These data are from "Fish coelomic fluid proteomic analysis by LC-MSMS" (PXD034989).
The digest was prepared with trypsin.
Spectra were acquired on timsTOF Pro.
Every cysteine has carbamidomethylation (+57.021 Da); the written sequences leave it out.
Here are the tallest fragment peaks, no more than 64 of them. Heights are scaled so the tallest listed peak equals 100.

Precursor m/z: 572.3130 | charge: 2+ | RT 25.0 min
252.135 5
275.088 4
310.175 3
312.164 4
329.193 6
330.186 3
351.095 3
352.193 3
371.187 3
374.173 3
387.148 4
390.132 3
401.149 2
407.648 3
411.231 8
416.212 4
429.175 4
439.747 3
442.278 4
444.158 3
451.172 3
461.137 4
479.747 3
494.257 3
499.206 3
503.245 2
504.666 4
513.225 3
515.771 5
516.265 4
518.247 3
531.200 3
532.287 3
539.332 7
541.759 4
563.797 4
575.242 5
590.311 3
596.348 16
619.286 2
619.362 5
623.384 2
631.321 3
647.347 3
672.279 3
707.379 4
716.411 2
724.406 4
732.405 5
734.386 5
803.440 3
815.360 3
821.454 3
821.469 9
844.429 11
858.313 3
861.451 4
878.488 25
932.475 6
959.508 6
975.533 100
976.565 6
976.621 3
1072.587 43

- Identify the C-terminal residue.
  R = arginine.

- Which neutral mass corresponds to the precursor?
  Mass (neutral) 1142.611 Da, computed as (m/z − 1.00728) × 2.

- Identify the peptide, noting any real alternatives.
  * APPGPQGPIGPR	very strong, 99%

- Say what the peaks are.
  329.193: y3 | 442.278: y4 | 539.332: y5 | 596.348: y6 | 724.406: y7 | 821.469: y8 | 411.231: y8^2 | 878.488: y9 | 439.747: y9^2 | 975.533: y10 | 1072.587: y11 | 312.164: y3-17 | 707.379: y7-17 | 861.451: y9-17 | 563.797: p-17^2 | 252.135: PPG internal

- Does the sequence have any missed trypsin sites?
  Zero missed sites.

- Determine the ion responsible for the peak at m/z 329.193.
  m/z 329.193 represents y3, namely the last 3 residues (GPR), charge 1+.